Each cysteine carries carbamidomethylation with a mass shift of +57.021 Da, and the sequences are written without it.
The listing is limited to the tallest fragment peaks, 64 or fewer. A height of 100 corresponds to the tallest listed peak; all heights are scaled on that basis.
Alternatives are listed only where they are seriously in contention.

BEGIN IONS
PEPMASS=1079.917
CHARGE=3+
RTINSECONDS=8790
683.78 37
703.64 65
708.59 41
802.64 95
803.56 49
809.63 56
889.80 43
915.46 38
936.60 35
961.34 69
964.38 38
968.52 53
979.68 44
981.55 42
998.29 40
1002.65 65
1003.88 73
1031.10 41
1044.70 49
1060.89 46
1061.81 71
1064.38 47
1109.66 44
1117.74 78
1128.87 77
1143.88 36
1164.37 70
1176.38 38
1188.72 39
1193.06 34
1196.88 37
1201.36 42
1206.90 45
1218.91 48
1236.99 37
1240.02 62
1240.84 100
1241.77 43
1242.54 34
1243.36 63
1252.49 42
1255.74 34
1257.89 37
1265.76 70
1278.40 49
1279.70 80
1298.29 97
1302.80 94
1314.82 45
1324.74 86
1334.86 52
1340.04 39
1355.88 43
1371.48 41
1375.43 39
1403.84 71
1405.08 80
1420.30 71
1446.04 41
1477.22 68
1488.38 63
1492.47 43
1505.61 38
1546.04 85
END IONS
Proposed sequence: NIPGVQVTTAQGLN(deam)VLDITNADSLVITEAAAK [very low, 35%]; alternatively NIPGVQVTTAQGLNVLDITNADSLVITEAAAK at M+1 [very low, 30%]; alternatively NIPGVQVTTAQ(deam)GLNVLDITNADSLVITEAAAK [very low, 10%]; alternatively N(deam)IPGVQVTTAQGLNVLDITNADSLVITEAAAK [very low, 5%]
Protein match: Large ribosomal subunit protein uL4 (rplD, A6QJ91) | Observed mass: 3236.729 Da
Peak identities, assuming the first: y7 = 703.64, y8 +V = 802.64, y9 +L = 915.46, y10 +S = 1002.65, y11 +D = 1117.74, y12 +A = 1188.72, y13 +N = 1302.80, y14 +T = 1403.84, y25^2 = 1265.76, b7 = 708.59, b8 +T = 809.63, b10 +TA = 981.55, b11 +Q = 1109.66, b13 +GL = 1279.70, b24^2 = 1218.91, b26^2 +VI = 1324.74, b27^2 +T = 1375.43, y8 M+1 = 803.56

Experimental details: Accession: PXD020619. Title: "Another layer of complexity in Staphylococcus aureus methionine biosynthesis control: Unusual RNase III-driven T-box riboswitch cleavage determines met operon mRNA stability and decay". The biological material was derived from Staphylococcus aureus subsp. aureus str. Newman. Sample details: strain: Newman; material: cells; medium: chemically defined medium without methionine; treatment: methionine addition after methionine deprivation; dose: 10 mM methionine; time: 240 min after methionine addition; method: Orbitrap Elite, label-free. Proteolysis: trypsin. Precursors were fragmented using CID. Fragment m/z values are accurate only to about 0.5.